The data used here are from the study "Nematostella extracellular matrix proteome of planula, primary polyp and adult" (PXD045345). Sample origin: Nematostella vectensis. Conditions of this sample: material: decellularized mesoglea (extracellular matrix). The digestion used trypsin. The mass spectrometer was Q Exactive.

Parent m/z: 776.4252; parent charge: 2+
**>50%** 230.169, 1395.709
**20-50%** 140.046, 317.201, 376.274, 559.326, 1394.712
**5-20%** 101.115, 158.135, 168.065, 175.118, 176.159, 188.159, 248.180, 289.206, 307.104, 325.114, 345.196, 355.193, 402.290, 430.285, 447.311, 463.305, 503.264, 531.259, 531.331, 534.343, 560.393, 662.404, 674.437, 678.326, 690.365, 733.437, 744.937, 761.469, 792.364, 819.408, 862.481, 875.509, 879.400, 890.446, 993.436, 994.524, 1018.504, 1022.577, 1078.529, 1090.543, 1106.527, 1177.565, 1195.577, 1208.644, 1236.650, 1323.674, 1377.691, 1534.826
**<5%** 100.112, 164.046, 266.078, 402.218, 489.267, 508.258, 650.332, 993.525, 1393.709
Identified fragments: 376.274 (y1+) | 463.305 (y2+) | 534.343 (y3+) | 662.404 (y4+) | 733.437 (y5+) | 862.481 (y6+) | 993.525 (y7+) | 317.201 (b1+) | 430.285 (b2+) | 559.326 (b3+) | 690.365 (b4+) | 819.408 (b5+) | 890.446 (b6+) | 1018.504 (b7+) | 289.206 (a1+) | 402.290 (a2+) | 531.331 (a3+) | 230.169 (cleaved tag)
Ranked matches:
#1 (tmt)-SLEMEAQASK(tmt)	99%
Formula: C60[13C]8H116N14[15N]2O22S; Calculated monoisotopic mass: 1550.8380 Da; Matched intensity: 36%; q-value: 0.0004; Source protein: Dynein heavy chain, cytoplasmic (NEMVEDRAFT_v1g241316, A7RXA1); Position in protein: 3418-3427; Protein's organism: Nematostella vectensis; Measured neutral mass: 1550.836 Da; Order not fixed by the main ion series: none